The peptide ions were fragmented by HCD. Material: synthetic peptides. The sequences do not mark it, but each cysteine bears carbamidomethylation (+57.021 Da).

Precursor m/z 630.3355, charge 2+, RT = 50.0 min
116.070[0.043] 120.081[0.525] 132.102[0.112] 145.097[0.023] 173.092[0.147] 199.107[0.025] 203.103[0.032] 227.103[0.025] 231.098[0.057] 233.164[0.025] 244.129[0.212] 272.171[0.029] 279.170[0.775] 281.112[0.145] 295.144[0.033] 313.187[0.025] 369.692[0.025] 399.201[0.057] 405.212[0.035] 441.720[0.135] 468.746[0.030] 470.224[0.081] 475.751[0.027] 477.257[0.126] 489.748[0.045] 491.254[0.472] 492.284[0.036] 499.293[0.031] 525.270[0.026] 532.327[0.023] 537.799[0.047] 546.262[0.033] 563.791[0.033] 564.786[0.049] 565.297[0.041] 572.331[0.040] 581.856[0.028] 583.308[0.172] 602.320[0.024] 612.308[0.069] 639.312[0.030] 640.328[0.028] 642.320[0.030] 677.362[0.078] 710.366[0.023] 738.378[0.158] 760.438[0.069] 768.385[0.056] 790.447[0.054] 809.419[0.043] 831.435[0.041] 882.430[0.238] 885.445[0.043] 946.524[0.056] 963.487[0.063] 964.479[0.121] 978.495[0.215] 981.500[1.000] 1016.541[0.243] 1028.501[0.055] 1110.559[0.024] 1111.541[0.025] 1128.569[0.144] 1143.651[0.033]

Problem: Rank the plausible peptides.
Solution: TAAPELGQNVFI (near certain, 99%)

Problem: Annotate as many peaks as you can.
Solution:
F immonium: 120.081
y1: 132.102
a2: 145.097
b2: 173.092
internal-PE-28: 199.107
internal-PE: 227.103
b3: 244.129
y2: 279.170
internal-GQNV: 399.201
b5: 470.224
y4: 492.284
internal-PELGQ: 525.270
b6-18: 565.297
b6: 583.308
internal-PELGQN: 639.312
b7: 640.328
y6: 677.362
b8: 768.385
y7: 790.447
b9: 882.430
b10-18: 963.487
b10-17: 964.479
b10: 981.500
y9: 1016.541
b11-18: 1110.559
b11-17: 1111.541
b11: 1128.569

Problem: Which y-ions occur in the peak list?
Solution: y1, y2, y4, y6, y7 and y9.

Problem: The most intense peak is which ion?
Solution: You are looking at b10 at m/z 981.500, which corresponds to the first 10 residues (TAAPELGQNV), charge 1+.